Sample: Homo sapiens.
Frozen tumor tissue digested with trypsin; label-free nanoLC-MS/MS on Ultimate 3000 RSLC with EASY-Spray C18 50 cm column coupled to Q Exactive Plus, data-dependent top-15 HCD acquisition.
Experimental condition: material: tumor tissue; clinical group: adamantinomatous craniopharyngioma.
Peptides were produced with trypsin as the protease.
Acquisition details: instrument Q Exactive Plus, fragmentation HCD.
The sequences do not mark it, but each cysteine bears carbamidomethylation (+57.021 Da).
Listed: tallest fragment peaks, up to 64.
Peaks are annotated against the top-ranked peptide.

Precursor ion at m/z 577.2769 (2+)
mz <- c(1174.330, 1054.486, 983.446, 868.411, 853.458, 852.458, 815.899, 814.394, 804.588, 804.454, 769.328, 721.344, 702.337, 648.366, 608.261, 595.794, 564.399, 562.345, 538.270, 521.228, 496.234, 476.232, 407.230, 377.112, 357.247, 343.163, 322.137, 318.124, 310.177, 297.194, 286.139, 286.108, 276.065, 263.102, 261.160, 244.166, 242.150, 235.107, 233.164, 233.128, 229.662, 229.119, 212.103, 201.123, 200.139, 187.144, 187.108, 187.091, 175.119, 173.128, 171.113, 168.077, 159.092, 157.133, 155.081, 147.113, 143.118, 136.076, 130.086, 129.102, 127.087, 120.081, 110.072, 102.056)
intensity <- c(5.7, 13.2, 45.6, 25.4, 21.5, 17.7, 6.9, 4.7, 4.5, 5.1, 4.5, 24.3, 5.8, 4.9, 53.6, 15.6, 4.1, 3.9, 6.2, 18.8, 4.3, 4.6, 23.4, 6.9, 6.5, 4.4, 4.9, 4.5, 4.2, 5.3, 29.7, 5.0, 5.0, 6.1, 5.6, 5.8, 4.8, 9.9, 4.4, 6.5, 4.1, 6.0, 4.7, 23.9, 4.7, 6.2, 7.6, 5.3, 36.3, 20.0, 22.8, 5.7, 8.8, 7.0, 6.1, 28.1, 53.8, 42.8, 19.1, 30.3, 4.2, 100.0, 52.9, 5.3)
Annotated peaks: y1+ +R (175.12); y3+ +WC (521.23); y4+ +S (608.26); y5+ +L (721.34); y6+ +F (868.41); y7+ +D (983.45); y8+ +A (1054.49); b2+ +VA (171.11); b3+ +D (286.14); y2-NH3+ (318.12); a2+ (143.12); int LS-CO (173.13); int LS (201.12); int FL-CO (233.16); int DF-CO (235.11); int FL (261.16); int DF (263.10); imm(F) (120.08); imm(W) (159.09)
Best match: VADFLSWCR, probability 99%
Precursor error: +0.5 ppm
Share of listed intensity explained: 53%
Cleavages seen: 7 of 8
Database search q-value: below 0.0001
Protein: ADP-ribosyl cyclase/cyclic ADP-ribose hydrolase 2 (BST1, Q10588)
Organism: Homo sapiens
Precursor neutral mass: 1152.539 Da